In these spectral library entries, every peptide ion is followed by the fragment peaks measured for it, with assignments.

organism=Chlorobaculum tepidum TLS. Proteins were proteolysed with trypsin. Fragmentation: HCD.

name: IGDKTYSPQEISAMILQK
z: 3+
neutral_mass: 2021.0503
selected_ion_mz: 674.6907
mz: [183.149,197.128,201.123,211.144,215.139,226.118,240.133,242.150,257.161,258.145,272.160,275.171,283.142,290.117,316.169,338.134,355.161,388.256,403.201,440.233,501.340,531.778,532.278,560.268,560.771,632.379,678.342,703.418,747.368,765.378,790.449,877.407,903.532,922.484,990.490,1006.444,1032.576,1119.529,1138.575,1237.642]
rel: [194,108,112,109,97,371,87,103,152,282,120,199,106,210,97,97,285,336,281,138,176,112,125,109,121,215,88,297,219,675,999,113,319,88,135,94,275,281,364,337]
annotation: [null,null,"internal-IS",null,null,"internal-PQ",null,"internal-LQ","y2-H2O","b5++","internal-ISA","y2",null,"internal-SAM","internal-AMI",null,"internal-PQE","y3","internal-ISAM",null,"y4",null,null,"b10++","b10++ isotope","y5","b6","y6","b7-H2O","b7","y7",null,"y8",null,"b9",null,"y9","b10",null,null]
Posterior probability: 0.99